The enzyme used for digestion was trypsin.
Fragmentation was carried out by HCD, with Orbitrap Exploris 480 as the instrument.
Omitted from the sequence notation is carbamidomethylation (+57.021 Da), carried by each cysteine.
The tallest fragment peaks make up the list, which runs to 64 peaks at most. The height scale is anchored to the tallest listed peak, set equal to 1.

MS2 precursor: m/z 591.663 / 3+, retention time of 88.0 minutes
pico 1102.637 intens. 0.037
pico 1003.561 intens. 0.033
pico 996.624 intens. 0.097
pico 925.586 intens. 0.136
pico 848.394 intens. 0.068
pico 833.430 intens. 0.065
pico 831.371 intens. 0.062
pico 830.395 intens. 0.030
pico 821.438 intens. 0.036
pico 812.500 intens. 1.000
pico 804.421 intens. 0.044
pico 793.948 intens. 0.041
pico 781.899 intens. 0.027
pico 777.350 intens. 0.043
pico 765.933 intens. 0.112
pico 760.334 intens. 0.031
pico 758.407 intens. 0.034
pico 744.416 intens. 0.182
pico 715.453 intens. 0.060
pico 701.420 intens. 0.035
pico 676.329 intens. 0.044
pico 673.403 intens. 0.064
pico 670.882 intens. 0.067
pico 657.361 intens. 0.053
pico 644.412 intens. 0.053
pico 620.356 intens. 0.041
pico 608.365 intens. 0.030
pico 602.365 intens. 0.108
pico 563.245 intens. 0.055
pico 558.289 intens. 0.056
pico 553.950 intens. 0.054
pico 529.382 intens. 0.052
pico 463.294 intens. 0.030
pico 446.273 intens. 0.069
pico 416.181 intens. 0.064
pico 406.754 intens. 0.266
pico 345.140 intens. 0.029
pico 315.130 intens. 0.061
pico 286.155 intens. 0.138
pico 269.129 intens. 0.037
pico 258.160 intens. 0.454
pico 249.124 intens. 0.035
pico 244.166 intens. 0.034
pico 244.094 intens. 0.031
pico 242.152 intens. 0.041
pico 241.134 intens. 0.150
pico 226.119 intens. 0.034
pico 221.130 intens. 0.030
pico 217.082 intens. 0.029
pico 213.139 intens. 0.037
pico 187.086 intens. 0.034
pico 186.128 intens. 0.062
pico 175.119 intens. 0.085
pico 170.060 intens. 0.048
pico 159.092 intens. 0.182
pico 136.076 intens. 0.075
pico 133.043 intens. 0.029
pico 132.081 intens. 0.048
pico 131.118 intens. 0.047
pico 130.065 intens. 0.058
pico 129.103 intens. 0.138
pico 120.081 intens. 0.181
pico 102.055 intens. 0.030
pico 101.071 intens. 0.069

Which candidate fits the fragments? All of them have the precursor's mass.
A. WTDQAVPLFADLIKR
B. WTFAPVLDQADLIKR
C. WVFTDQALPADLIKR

C.

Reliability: very high, 99%
Annotation: 175.119 = y1 +R, 529.382 = y4 +LIK, 644.412 = y5 +D, 715.453 = y6 +A, 812.500 = y7 +P, 406.754 = y7++, 925.586 = y8 +L, 463.294 = y8++, 996.624 = y9 +A, 620.356 = y11++ +DQ, 670.882 = y12++ +T, 744.416 = y13++ +F, 793.948 = y14++ +V, 286.155 = b2 +WV, 777.350 = b6, 848.394 = b7 +A, 760.334 = b6-NH3, 831.371 = b7-NH3, 258.160 = a2, 217.082 = internal-TD, 221.130 = internal-FT-CO, 244.094 = internal-DQ, 249.124 = internal-FT, 315.130 = internal-DQA, 345.140 = internal-TDQ, 416.181 = internal-TDQA, 101.071 = imm(Q), 120.081 = imm(F), 159.092 = imm(W)